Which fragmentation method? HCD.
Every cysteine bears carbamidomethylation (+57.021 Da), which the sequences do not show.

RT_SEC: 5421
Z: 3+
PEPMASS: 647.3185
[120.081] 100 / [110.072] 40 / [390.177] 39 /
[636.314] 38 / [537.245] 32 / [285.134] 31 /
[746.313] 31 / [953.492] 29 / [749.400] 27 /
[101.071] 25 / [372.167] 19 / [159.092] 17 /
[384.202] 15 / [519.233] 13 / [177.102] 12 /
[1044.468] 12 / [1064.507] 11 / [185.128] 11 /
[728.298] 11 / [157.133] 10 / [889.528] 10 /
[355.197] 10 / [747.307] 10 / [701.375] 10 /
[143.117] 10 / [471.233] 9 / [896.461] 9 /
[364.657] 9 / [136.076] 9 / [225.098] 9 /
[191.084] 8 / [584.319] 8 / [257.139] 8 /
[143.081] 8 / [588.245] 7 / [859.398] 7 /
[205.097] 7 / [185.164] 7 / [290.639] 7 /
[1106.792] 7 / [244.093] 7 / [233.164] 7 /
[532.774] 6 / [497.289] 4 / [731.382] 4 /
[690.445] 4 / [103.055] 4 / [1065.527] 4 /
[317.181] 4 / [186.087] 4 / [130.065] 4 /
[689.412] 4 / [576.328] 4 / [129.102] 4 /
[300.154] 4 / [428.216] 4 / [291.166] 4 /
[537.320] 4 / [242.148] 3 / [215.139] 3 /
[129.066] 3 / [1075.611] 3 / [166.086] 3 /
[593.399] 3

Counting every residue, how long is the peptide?
17 amino acid residues.

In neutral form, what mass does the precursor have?
Computed: 1938.934 Da. Method: (m/z − 1.00728) × 3.

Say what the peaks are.
- y_1 +F, 166.09
- y_3 +HS, 390.18
- y_4 +F, 537.25
- y_5 +V, 636.31
- y_6 +L, 749.40
- y_7 +F, 896.46
- y_8 +G, 953.49
- b_2 +LA, 185.13
- b_3 +D, 300.15
- b_4 +Q, 428.22
- b_5 +C, 588.25
- b_7 +TG, 746.31
- b_8 +L, 859.40
- b_10 +QG, 1044.47
- y_3-H2O, 372.17
- y_4-H2O, 519.23
- y_6-H2O, 731.38
- b_7-H2O, 728.30
- a_2, 157.13
- internal-GF-CO, 177.10
- internal-QG, 186.09
- internal-GF, 205.10
- internal-HS, 225.10
- internal-LQ, 242.15
- internal-DQ, 244.09
- internal-FH-CO, 257.14
- internal-FH, 285.13
- internal-VFH, 384.20
- internal-VFHS, 471.23
- internal-LVFH, 497.29
- imm(Q), 101.07
- imm(H), 110.07
- imm(F), 120.08

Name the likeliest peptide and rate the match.
1. LADQCTGLQGFLVFHSF | 0.99